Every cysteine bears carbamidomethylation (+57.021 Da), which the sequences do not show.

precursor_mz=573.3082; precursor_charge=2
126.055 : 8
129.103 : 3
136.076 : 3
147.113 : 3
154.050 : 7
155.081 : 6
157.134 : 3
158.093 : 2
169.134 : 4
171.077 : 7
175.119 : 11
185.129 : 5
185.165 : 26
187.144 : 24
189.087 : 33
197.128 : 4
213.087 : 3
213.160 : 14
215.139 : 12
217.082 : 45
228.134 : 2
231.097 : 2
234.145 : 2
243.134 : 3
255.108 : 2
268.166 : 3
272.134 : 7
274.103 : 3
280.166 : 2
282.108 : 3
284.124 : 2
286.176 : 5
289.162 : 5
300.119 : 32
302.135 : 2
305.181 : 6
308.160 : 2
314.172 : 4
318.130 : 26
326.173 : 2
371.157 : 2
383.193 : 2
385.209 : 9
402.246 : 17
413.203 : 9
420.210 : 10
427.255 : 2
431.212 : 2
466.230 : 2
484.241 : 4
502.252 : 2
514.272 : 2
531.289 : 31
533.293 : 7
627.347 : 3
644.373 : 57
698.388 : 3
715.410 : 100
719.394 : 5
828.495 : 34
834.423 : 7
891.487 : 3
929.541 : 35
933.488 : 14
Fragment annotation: [(175.119, "y1+ +R"), (289.162, "y2+ +N"), (402.246, "y3+ +I"), (531.289, "y4+ +E"), (644.373, "y5+ +L"), (715.410, "y6+ +A"), (828.495, "y7+ +L"), (929.541, "y8+ +T"), (217.082, "b2+ +SE"), (318.130, "b3+ +T"), (431.212, "b4+ +L"), (502.252, "b5+ +A"), (158.093, "y1-NH3+"), (272.134, "y2-NH3+"), (627.347, "y5-NH3+"), (698.388, "y6-NH3+"), (300.119, "b3-H2O+"), (413.203, "b4-H2O+"), (484.241, "b5-H2O+"), (189.087, "a2+"), (157.134, "int(LA-CO)"), (185.129, "int(LA)"), (187.144, "int(TL-CO)"), (197.128, "int(TL-H2O)"), (213.087, "int(ET-H2O)"), (215.139, "int(TL)"), (228.134, "int(IN)"), (231.097, "int(ET)"), (243.134, "int(LE)"), (268.166, "int(TLA-H2O)"), (286.176, "int(TLA)"), (314.172, "int(ALE)"), (427.255, "int(LALE)")]
Best match: SETLALEINR
Match probability: 90%
Modifications: none
Theoretical neutral mass: 1144.6088 Da
Error: -6.1 ppm
Share of listed intensity explained: 76%
Protein: Isoleucine--tRNA ligase (ileS, Q182V2)
Position in protein: 1003-1012

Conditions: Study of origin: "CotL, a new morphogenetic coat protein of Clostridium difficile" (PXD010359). The biological material was derived from Clostridioides difficile 630. Sample details: strain: 630; material: spores; extract: total spore proteins, urea 8 M. Proteolytic enzyme: trypsin. How were the spectra acquired? On Q Exactive HF, using HCD.